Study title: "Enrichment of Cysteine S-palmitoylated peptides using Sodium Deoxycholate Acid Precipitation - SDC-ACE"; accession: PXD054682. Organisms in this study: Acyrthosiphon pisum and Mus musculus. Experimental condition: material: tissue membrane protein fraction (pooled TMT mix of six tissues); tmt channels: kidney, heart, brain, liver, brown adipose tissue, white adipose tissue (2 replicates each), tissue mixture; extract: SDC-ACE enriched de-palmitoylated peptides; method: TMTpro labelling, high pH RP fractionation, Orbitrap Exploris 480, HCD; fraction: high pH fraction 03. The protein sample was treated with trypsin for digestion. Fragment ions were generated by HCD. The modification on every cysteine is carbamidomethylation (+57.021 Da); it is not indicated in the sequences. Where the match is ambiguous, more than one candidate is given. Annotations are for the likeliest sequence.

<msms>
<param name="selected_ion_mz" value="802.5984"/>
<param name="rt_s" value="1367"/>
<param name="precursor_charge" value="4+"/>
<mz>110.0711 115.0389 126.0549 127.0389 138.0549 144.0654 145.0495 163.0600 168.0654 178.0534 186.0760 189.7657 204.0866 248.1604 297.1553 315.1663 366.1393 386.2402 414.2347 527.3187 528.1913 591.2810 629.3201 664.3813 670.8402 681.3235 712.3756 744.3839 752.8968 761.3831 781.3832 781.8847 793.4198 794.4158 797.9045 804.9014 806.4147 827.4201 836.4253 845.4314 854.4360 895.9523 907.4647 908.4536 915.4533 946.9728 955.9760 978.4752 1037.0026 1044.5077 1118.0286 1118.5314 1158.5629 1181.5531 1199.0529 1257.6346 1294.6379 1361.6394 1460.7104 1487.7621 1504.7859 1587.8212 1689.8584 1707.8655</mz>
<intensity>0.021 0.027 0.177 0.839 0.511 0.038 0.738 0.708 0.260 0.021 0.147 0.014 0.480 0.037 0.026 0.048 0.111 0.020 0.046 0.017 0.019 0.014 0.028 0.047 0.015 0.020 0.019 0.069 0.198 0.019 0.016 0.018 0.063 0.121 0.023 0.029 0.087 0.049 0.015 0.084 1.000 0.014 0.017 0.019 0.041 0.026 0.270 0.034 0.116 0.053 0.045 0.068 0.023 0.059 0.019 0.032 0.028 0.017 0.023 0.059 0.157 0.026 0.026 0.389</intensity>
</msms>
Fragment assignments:
248.16 → y2 +TK
712.38 → y7
978.48 → y9 +HE
315.17 → b3 +VSQ
414.23 → b4 +V
527.32 → b5 +L
664.38 → b6 +H
793.42 → b7 +E
907.46 → b9 +GG
1158.56 → b11 +HN
1257.63 → b12 +V
629.32 → b12(2+)
297.16 → b3-H2O
670.84 → b13-H2O(2+)
386.24 → a4
138.05 → HexNAc fragment oxonium
144.07 → HexNAc fragment oxonium
168.07 → HexNAc-2H2O oxonium
186.08 → HexNAc-H2O oxonium
204.09 → HexNAc oxonium
366.14 → HexHexNAc oxonium
528.19 → Hex2HexNAc oxonium
752.90 → Y0(2+)
854.44 → Y1(2+)
955.98 → Y2(2+)
1037.00 → Y3(2+)
1118.03 → Y4(2+)
1199.05 → Y5(2+)
1504.79 → Y0
1707.87 → Y1
110.07 → imm(H)
1118.53 → Y4(2+) isotope
Match: VSQVLHEGGHN[Glycan:HexNAc2Hex8]VTK
Conf.: high, 90%
Calculated monoisotopic mass: 3206.3607 Da | Bond coverage: 8 of 13 | Measured neutral mass: 3206.364 Da | Residues whose order the peaks leave open: V1-Q3, H10-N11, T13-K14